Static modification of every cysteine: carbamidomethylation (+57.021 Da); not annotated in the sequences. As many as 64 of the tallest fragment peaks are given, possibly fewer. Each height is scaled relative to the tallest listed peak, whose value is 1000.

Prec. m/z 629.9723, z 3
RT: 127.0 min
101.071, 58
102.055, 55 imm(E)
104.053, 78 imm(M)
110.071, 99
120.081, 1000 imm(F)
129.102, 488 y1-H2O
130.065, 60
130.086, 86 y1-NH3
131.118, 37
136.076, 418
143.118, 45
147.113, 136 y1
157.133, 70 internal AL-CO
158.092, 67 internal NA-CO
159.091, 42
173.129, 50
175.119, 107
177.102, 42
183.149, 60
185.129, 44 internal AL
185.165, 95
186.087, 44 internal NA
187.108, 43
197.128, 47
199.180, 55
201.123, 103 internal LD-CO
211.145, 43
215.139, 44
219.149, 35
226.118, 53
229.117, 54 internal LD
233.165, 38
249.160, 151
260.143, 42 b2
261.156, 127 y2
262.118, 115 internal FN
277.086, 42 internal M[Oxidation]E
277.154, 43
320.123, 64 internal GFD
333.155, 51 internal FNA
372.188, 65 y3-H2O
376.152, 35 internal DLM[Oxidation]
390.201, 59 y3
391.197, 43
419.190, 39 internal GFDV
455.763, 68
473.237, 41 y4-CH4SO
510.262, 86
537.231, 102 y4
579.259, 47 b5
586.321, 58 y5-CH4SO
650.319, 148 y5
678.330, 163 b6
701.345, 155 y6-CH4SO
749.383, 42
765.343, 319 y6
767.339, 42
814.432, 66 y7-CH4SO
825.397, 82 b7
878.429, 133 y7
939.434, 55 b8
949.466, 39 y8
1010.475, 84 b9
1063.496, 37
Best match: MKGFDVFNALDLM[Oxidation]ENK (99%)
Mods: oxidation on M13
Formula: C83H130N20O26S2
Calculated monoisotopic mass: 1886.8907 Da
Matched intensity: 69%
Taxon: Homo sapiens

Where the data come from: The sample was taken from Homo sapiens. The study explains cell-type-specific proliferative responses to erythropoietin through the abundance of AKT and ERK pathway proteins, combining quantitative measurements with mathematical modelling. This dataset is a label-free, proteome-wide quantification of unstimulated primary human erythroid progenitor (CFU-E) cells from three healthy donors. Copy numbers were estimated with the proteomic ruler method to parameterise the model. Protein digestion was performed with trypsin. The fragments were produced by HCD.